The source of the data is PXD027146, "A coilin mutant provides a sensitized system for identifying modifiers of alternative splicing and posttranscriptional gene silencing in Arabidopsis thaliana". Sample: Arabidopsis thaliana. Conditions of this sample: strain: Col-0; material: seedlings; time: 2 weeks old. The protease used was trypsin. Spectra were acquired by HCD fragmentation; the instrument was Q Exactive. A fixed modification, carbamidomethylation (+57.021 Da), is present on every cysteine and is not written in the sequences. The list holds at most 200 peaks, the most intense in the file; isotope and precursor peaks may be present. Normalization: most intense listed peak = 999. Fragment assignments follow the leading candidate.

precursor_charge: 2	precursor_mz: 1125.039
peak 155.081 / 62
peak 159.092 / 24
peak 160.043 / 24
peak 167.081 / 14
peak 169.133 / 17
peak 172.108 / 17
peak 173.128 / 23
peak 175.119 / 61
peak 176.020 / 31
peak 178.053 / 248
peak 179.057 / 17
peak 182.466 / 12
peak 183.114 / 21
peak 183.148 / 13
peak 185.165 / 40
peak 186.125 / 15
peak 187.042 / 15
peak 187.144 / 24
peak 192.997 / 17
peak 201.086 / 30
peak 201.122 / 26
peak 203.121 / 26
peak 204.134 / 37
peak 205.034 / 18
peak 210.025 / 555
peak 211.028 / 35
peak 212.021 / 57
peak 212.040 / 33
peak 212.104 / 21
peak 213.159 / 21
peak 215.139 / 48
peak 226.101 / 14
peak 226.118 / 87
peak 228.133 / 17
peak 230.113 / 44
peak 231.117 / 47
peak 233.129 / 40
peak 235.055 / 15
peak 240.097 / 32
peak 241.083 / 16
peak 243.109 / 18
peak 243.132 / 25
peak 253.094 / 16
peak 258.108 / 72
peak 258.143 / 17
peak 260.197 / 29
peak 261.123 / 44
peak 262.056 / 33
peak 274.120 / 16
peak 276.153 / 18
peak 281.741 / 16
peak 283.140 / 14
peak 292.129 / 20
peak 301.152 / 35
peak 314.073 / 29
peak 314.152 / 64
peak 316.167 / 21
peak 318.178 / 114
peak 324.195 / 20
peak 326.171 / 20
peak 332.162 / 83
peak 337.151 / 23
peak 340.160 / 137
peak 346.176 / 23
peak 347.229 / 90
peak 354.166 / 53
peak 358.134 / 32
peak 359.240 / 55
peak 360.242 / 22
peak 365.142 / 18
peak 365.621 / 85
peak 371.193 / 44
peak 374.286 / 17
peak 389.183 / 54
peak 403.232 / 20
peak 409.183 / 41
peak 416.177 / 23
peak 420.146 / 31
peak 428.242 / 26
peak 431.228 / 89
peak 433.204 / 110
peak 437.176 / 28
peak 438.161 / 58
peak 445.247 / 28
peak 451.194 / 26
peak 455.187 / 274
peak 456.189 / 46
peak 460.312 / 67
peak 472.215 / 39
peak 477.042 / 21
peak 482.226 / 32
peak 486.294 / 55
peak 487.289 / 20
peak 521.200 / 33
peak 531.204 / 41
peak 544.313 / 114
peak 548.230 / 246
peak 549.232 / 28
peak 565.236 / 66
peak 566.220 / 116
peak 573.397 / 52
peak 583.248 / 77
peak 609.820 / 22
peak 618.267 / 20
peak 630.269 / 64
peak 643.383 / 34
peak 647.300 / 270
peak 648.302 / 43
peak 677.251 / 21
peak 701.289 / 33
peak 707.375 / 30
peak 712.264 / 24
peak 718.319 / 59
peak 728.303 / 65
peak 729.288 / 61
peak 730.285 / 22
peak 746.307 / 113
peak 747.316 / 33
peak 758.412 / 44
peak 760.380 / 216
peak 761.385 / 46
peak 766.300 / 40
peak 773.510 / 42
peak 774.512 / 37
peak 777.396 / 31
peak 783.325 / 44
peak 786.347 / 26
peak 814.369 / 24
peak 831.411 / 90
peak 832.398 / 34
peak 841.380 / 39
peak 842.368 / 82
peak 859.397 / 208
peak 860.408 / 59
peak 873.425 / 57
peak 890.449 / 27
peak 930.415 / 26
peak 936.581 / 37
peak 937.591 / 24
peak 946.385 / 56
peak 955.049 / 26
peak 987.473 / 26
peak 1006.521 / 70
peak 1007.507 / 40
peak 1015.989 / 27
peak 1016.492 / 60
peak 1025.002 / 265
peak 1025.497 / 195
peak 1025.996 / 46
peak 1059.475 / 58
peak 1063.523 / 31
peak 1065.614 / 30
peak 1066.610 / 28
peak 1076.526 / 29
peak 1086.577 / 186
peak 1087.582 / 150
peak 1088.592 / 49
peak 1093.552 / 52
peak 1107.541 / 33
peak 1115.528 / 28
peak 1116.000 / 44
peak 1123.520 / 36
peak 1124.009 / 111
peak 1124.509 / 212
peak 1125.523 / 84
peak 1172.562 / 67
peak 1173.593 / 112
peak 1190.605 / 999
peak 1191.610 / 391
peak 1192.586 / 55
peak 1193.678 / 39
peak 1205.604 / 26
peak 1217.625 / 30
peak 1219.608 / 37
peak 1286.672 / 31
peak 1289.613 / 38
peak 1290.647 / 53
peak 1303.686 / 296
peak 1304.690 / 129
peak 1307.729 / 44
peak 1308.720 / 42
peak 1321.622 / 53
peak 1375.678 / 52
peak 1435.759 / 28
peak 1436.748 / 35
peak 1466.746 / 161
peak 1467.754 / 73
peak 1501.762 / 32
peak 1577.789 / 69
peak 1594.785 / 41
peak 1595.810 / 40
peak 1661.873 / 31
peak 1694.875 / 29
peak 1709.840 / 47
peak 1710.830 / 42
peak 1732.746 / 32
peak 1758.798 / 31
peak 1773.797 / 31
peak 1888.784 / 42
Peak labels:
204.134: y2 +GK
318.178: y3 +N
433.204: y4 +D
548.230: y5 +D
647.300: y6 +V
760.380: y7 +I
1006.521: y9 +FV
1093.552: y10 +S
1190.605: y11 +P
1303.686: y12 +L
1466.746: y13 +Y
1709.840: y15 +DQ
1025.002: y19 2+
201.086: b2 +AE
783.325: b8
946.385: b9 +Y
1059.475: b10 +L
186.125: y2-H2O
301.152: y3-NH3
416.177: y4-NH3
531.204: y5-NH3
630.269: y6-NH3
1076.526: y10-NH3
1286.672: y12-NH3
1577.789: y14-NH3
1015.989: y19-H2O 2+
1016.492: y19-NH3 2+
337.151: b4-H2O
766.300: b8-NH3
155.081: PG internal
185.165: VI-CO internal
213.159: VI internal
226.118: PGA internal
243.109: GAN internal
292.129: QY internal
314.152: PSF-H2O internal
332.162: PSF internal
340.160: PGAN internal
358.134: NDQ internal
431.228: PSFV internal
445.247: LPSF internal
455.187: PGAND internal
521.200: NDQY internal
544.313: PSFVI internal
583.248: PGANDQ internal
643.383: PSFVIV internal
456.189: PGAND internal isotope
549.232: y5 isotope
648.302: y6 isotope
761.385: y7 isotope
1025.497: y19 2+ isotope
1025.996: y19 2+ 2nd isotope
1191.610: y11 isotope
1304.690: y12 isotope
1467.754: y13 isotope
1710.830: y15 isotope
Match: AEPGANDQYLPSFVIVDDNGK
Conf.: confident
Runners-up: none in contention
Explained intensity: 46%
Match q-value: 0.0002
Source protein: Probable 2,3-bisphosphoglycerate-independent phosphoglycerate mutase 2 (PGM2, Q9M9K1)
Organism: Arabidopsis thaliana
Residues the ladder does not order: A1-E2, P3-N6, D7-Q8, F13-V14, G20-K21